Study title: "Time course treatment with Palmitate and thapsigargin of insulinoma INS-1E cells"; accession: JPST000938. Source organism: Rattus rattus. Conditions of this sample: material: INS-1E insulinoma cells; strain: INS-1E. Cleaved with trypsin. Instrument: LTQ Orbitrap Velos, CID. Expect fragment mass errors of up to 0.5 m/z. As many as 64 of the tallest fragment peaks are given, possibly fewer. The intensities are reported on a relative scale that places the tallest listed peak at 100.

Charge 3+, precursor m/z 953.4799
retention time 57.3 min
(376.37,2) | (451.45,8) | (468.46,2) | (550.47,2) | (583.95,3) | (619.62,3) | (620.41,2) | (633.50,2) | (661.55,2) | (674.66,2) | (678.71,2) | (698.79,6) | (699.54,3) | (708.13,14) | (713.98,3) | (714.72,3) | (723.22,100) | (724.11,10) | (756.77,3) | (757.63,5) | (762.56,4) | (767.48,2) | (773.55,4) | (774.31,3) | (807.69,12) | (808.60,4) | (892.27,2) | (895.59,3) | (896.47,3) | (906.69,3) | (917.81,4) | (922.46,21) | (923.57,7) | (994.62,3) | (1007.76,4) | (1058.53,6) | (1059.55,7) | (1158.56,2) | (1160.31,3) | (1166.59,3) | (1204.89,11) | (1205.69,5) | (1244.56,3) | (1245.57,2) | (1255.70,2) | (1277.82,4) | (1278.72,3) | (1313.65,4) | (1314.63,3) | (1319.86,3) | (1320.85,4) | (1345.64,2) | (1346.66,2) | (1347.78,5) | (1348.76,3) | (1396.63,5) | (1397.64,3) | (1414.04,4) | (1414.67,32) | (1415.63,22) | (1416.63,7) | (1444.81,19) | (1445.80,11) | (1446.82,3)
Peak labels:
451.45 → y(1) +K[+304.2054]
550.47 → y(2) +V
807.69 → y(4) +EQ
906.69 → y(5) +V
1007.76 → y(6) +T
1347.78 → y(10)
674.66 → y(10)^2
1444.81 → y(11) +P
723.22 → y(11)^2
773.55 → y(12)^2 +T
376.37 → b(1) +[+304.2054]-A
633.50 → b(4) +AGE
762.56 → b(5) +E
922.46 → b(6) +C[+57.0215]
1166.59 → b(8) +PM[+15.9949]
1313.65 → b(9) +F
1414.67 → b(10) +T
708.13 → b(10)^2
1204.89 → b(20)^2
808.60 → y(4) isotope
923.57 → b(6) isotope
1314.63 → b(9) isotope
1348.76 → y(10) isotope
1415.63 → b(10) isotope
1445.80 → y(11) isotope
Possible sequences:
- [+304.2054]-AAGEEC[+57.0215]PM[+15.9949]FTPPGGETVEQVK[+304.2054] [very high]
Molecular formula: C109[13C]14H196N30[15N]2O41S2 | Calculated monoisotopic mass: 2857.4088 Da | Error: +3.2 ppm | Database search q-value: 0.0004 | Source protein: Fructose-2,6-bisphosphatase TIGAR (Tigar, A0A0G2K8S8) | Neutral mass: 2857.418 Da